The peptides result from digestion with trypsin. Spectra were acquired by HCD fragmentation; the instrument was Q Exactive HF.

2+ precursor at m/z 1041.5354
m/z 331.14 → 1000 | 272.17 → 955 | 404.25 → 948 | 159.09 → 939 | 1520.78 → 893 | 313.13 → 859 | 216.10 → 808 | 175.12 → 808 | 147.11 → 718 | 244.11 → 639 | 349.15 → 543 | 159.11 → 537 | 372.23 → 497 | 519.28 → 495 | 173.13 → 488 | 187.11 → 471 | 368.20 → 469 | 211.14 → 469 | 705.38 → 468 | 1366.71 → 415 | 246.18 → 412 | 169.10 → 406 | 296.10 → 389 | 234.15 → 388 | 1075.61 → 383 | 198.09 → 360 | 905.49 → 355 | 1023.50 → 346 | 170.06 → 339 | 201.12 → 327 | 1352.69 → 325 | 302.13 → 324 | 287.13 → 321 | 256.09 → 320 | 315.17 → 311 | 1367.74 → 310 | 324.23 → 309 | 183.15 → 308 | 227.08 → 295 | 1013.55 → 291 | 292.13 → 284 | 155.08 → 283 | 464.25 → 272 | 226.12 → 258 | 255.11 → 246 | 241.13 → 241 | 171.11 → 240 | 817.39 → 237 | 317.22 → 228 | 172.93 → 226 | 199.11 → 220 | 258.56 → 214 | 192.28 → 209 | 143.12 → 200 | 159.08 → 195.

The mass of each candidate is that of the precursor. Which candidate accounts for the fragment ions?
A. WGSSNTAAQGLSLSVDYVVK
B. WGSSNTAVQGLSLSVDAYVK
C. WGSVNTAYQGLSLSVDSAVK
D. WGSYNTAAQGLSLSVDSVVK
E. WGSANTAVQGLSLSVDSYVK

Candidate C. Matched ions (b and y): 4 for A, 4 for B, 11 for C, 4 for D and 4 for E.

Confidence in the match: 0.99
Interpreted peaks:
ion	m/z
y1	147.11
y2	246.18
y3	317.22
y4	404.25
y5	519.28
y7	705.38
y9	905.49
y11	1075.61
y13	1366.71
b2	244.11
b3	331.14
y15-H2O	1520.78
b3-H2O	313.13
internal-NTA	287.13
internal-SVD	302.13
internal-VNT	315.17
internal-YQG	349.15
imm. W	159.09